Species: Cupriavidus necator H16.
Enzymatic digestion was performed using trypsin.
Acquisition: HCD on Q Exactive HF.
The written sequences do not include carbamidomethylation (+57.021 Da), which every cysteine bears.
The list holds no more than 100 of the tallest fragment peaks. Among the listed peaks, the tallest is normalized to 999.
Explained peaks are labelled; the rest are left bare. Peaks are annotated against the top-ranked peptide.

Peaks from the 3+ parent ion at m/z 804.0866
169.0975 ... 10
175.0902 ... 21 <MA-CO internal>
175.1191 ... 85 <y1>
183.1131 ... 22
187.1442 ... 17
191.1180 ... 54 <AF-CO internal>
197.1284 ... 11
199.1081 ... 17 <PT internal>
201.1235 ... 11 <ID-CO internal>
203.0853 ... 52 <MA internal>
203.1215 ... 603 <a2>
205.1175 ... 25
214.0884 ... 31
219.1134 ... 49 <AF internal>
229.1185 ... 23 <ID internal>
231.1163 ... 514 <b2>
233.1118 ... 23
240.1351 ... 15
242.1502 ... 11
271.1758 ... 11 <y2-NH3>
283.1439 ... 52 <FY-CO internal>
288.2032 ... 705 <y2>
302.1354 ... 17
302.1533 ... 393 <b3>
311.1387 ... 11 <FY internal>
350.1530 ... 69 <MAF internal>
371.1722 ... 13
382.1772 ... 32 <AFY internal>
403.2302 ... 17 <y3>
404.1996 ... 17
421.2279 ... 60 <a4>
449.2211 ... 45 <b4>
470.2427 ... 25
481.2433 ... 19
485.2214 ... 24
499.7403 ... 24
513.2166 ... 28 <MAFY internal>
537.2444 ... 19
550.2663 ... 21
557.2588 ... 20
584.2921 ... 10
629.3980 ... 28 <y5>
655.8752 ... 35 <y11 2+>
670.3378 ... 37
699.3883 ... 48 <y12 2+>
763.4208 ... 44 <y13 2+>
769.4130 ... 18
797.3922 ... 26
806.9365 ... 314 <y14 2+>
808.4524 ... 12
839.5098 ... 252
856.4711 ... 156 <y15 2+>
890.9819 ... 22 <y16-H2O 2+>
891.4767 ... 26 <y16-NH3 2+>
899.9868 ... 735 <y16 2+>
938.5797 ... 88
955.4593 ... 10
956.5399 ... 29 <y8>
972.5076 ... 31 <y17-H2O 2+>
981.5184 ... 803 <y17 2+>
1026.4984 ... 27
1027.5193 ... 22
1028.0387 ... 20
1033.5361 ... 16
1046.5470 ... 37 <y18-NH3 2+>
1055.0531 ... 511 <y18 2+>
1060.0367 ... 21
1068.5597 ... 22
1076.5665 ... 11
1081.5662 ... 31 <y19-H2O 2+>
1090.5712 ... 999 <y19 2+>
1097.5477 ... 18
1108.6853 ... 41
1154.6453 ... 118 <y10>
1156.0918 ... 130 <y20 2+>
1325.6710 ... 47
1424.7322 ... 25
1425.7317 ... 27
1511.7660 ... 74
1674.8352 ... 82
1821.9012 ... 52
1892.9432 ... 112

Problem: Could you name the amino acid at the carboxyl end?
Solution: R (arginine).

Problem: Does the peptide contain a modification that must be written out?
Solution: None.

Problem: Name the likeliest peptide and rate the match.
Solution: VMAFYSVSQSRPTPTELIDLR
Reliability: 0.99

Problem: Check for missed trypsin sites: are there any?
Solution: No, none.

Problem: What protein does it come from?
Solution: HD-GYP domain-containing protein (E6A55_09725, A0AAE5ZCQ0), residues 355 to 375; the same sequence is also encoded elsewhere (other genes: 1).

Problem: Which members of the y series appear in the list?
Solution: y1, y2, y3, y5, y8, y10, y11, y12, y13, y14, y15, y16, y17, y18, y19 and y20.

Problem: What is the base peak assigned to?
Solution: m/z 1090.5712, ion y19 2+, the last 19 residues (AFYSVSQSRPTPTELIDLR), charge 2+.